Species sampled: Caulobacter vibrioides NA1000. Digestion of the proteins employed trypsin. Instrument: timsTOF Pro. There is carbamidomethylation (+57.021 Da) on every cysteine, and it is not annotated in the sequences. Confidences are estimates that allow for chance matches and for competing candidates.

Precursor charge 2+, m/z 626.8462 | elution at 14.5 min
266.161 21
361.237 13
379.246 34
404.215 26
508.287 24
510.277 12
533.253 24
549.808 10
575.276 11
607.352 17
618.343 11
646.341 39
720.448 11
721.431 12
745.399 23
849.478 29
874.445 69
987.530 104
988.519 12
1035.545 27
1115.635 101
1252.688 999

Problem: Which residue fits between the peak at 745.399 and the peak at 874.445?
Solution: The spacing of 129.046 matches glutamate (E), whose residue mass is 129.043.

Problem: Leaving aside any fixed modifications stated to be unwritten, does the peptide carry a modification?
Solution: No, nothing to report.

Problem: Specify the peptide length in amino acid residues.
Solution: Residue count: 11.

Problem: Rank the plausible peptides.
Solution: HKIEVIEGEAK (confidence 99%)

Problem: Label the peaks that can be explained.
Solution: 404.215: y4; 533.253: y5; 646.341: y6; 745.399: y7; 874.445: y8; 987.530: y9; 1115.635: y10; 266.161: b2; 379.246: b3; 508.287: b4; 607.352: b5; 720.448: b6; 849.478: b7; 1035.545: b9; 549.808: y10-NH3++; 361.237: b3-H2O; 618.343: parent-NH3++; 1252.688: parent

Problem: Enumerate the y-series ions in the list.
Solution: y4, y5, y6, y7, y8, y9 and y10.

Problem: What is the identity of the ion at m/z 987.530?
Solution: The peak at m/z 987.530 is the ion y9, which here means the last 9 residues (IEVIEGEAK), charge 1+.